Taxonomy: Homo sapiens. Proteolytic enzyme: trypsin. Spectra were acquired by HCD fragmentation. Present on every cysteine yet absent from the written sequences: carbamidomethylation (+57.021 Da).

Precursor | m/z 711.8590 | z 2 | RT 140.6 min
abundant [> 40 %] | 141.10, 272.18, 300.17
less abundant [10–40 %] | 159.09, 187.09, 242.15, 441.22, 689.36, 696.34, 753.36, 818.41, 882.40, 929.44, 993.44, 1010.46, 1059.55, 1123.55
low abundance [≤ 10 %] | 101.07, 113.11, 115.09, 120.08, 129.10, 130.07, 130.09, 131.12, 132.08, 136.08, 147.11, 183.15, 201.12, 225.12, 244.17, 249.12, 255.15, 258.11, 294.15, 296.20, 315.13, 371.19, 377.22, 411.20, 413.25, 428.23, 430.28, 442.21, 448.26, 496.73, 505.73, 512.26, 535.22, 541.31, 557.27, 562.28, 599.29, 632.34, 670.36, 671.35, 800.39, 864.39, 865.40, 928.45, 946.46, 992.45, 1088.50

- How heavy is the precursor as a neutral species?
  Computed: 1421.703 Da. Method: (m/z − 1.00728) × 2.

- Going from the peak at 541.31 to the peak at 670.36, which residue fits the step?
  The match is glutamate (E): gap 129.05, residue mass 129.04.

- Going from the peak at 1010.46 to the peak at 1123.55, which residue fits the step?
  The separation is 113.09, consistent with leucine or isoleucine (L/I) at residue mass 113.08.

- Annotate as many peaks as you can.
  101.07 Imm-Q
120.08 Imm-F
129.10 y1-H2O
130.09 y1-NH3
147.11 y1
159.09 Imm-W
242.15 IQ internal
258.11 QE internal
272.18 a2
294.15 y2
300.17 b2
315.13 QEG internal
371.19 IQE internal
377.22 y3-CH4SO
413.25 b3
428.23 WIQ internal
441.22 y3
448.26 y4-CH4SO
496.73 y9-H2O++
505.73 y9++
512.26 y4
541.31 b4
557.27 WIQE internal
562.28 y10++
599.29 y5
632.34 y6-CH4SO
670.36 b5
689.36 y7-CH4SO
696.34 y6
753.36 y7
818.41 y8-CH4SO
864.39 y8-H2O
882.40 y8
946.46 y9-CH4SO
992.45 y9-H2O
993.44 y9-NH3
1010.46 y9
1059.55 y10-CH4SO
1123.55 y10

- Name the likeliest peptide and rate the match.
  - LWIQEGPSAFM(ox)K - secure, 99%